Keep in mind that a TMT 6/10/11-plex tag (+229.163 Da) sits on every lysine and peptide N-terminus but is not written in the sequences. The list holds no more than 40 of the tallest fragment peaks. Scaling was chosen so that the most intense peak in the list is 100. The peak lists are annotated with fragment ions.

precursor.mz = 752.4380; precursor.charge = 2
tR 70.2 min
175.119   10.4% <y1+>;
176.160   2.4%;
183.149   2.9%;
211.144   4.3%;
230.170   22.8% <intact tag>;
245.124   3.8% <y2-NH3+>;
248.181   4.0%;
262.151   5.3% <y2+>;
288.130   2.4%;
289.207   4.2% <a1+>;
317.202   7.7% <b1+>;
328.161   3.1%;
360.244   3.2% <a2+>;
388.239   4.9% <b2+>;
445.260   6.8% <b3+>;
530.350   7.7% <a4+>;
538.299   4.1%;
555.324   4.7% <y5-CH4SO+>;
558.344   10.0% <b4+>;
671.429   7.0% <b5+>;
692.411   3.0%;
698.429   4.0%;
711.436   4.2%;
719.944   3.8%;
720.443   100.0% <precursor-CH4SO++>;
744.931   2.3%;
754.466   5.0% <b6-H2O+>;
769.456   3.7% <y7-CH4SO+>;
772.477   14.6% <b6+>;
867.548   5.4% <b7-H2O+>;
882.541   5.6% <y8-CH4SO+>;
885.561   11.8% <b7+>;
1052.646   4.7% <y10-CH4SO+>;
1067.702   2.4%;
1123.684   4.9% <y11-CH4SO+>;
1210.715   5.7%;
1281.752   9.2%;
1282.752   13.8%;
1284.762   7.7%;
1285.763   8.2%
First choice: SAGILTLPIM[+15.9949]SR - very high
Formula: C63[13C]4H119N16[15N]O19S
Calculated mass: 1502.8693 Da
Precursor mass error: -5.2 ppm
Cleavages seen: 9 of 11
Observed mass: 1502.861 Da
Order not fixed by the main ion series: P8-M10

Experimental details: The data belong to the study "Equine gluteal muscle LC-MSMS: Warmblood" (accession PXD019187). The sample is from Equus caballus. Sample details: strain: Warmblood; material: gluteus medius muscle; mixed groups: myofibrillar myopathy and control horses in one TMT10 set; extract: RIPA buffer protein extract, tryptic peptides. Proteolysis was carried out with trypsin. Measured on Q Exactive HF.